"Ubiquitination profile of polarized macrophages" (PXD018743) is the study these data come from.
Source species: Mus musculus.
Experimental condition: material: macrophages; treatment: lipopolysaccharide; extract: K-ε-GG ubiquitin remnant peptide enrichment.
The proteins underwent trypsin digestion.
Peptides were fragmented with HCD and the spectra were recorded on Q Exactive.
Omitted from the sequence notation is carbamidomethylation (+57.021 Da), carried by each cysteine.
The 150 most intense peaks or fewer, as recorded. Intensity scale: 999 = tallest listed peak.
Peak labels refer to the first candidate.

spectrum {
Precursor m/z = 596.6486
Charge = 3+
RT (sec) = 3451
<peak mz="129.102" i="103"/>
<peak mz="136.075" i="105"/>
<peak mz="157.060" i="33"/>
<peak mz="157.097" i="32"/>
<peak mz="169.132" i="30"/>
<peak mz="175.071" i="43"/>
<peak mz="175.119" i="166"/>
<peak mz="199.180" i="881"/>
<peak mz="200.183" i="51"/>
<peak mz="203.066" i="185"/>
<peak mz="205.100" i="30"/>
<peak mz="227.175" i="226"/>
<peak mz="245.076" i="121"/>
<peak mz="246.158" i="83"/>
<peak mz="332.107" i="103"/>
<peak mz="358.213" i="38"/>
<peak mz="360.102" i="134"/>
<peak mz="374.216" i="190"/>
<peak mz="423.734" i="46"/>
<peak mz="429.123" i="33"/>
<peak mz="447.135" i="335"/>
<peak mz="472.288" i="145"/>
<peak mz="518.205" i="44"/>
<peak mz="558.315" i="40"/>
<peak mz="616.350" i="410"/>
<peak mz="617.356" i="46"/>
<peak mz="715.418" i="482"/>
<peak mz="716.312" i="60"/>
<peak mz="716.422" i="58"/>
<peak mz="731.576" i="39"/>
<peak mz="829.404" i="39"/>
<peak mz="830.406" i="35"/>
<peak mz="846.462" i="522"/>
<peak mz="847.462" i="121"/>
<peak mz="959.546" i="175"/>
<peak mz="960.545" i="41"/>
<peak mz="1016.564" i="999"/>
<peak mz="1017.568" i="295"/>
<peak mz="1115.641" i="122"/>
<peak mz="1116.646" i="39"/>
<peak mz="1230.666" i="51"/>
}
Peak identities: 175.119 y1, 246.158 y2, 374.216 y3, 616.350 y4, 715.418 y5, 358.213 y5++, 846.462 y6, 423.734 y6++, 959.546 y7, 1016.564 y8, 1115.641 y9, 558.315 y9++, 1230.666 y10, 227.175 b2, 829.404 b8, 199.180 a2, 129.102 int. VG-CO, 157.097 int. VG, 175.071 int. SD-CO, 203.066 int. SD, 245.076 int. DE, 332.107 int. SDE, 360.102 int. DED, 447.135 int. SDED, 200.183 a2 iso1, 617.356 y4 iso1, 716.422 y5 iso1, 830.406 b8 iso1, 847.462 y6 iso1, 960.545 y7 iso1, 1017.568 y8 iso1, 1116.646 y9 iso1
Best hit: LLSDEDVGLMVK[GG]QAR
Reliability: 99%
Not ruled out: none
Calculated monoisotopic mass: 1786.9247 Da; Error: -0.4 ppm; Source protein: Neutrophil cytosol factor 4 (Ncf4, P97369); Taxon: Mus musculus; Neutral mass: 1786.924 Da